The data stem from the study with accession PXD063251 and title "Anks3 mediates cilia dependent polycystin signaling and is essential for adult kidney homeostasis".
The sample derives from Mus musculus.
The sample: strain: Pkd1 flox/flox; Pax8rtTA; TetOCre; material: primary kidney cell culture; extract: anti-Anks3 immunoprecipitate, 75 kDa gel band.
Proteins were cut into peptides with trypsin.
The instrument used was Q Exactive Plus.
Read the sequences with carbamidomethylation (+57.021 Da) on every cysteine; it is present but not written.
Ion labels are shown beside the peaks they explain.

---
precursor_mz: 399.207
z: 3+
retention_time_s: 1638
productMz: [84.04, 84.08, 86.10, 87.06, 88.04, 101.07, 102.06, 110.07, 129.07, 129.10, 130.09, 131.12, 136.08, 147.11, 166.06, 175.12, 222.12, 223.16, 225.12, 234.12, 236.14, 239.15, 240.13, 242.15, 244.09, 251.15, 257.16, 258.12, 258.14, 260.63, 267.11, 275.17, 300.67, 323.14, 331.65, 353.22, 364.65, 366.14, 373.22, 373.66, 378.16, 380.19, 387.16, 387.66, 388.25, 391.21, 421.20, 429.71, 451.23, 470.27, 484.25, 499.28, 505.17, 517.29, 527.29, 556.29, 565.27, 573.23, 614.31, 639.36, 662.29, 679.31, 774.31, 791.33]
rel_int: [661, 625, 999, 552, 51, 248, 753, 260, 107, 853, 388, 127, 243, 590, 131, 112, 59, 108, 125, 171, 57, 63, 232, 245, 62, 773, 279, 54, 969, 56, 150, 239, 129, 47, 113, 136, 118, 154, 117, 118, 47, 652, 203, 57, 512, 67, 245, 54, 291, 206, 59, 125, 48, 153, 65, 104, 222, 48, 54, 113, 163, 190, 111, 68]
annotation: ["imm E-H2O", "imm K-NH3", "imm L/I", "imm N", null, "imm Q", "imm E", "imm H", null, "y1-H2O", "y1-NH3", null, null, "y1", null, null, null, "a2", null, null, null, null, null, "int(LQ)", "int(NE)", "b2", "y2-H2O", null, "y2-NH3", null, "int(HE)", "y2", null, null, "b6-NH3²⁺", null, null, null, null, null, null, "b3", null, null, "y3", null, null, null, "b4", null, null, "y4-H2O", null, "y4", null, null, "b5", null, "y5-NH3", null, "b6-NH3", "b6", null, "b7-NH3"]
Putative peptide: LHEANNELQK (prob. 0.99)
Modifications: none | Formula: C50H82N16O18 | Monoisotopic mass: 1194.5993 Da | Explained intensity: 75% | Backbone bonds with an ion: 8 of 9 | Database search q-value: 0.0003 | Organism: Mus musculus | Order not fixed by the main ion series: L1-H2